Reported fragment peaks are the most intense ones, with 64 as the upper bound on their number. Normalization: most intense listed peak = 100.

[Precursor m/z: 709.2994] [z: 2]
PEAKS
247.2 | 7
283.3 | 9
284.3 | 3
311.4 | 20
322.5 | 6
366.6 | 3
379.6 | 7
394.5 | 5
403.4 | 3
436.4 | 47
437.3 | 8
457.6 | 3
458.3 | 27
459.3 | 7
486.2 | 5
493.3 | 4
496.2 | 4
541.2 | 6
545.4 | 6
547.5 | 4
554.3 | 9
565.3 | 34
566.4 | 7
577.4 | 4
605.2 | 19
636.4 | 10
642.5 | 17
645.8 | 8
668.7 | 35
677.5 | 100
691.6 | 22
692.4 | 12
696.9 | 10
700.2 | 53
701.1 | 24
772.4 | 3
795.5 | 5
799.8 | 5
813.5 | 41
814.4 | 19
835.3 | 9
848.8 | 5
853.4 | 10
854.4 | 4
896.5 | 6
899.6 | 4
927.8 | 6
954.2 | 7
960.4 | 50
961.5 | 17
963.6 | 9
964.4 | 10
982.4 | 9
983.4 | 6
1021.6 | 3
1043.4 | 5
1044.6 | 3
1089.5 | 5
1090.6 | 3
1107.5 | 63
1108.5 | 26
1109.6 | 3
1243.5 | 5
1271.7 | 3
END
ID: M[Oxidation]YFM[Oxidation]TFEGGFR
Certainty: secure, 99%
Other possibilities: none close
Modifications: oxidation on M1 and oxidation on M4 | Theoretical neutral mass: 1416.5842 Da | Mass error: +0.0 ppm | Intensity explained: 57% | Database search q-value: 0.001 | Protein: NAD(P)H-quinone oxidoreductase chain 5 (ndhF, Q55429) | Protein's organism: Synechocystis sp. | Precursor neutral mass: 1416.584 Da | Order taken from the database: M1-Y2, T5-F6, G8-F10
Peak identities:
| m/z | ion |
|---|---|
| 436.4 | y4 |
| 565.3 | y5 |
| 283.3 | y5^2 |
| 813.5 | y7 |
| 960.4 | y8 |
| 1107.5 | y9 |
| 554.3 | y9^2 |
| 458.3 | b3 |
| 605.2 | b4 |
| 853.4 | b6 |
| 982.4 | b7 |
| 1243.5 | b10 |
| 547.5 | y5-H2O |
| 795.5 | y7-H2O |
| 1089.5 | y9-H2O |
| 835.3 | b6-H2O |
| 964.4 | b7-H2O |
| 577.4 | a4 |
| 700.2 | prec-H2O^2 |
| 437.3 | y4 isotope |
| 459.3 | b3 isotope |
| 566.4 | y5 isotope |
| 814.4 | y7 isotope |
| 854.4 | b6 isotope |
| 961.5 | y8 isotope |
| 983.4 | b7 isotope |
| 1108.5 | y9 isotope |

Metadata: The sample analysed here came from Synechocystis sp. PCC 6803. Digestion of the proteins employed trypsin. The peptides were measured on LTQ Orbitrap Velos. Fragment m/z values are accurate only to about 0.5.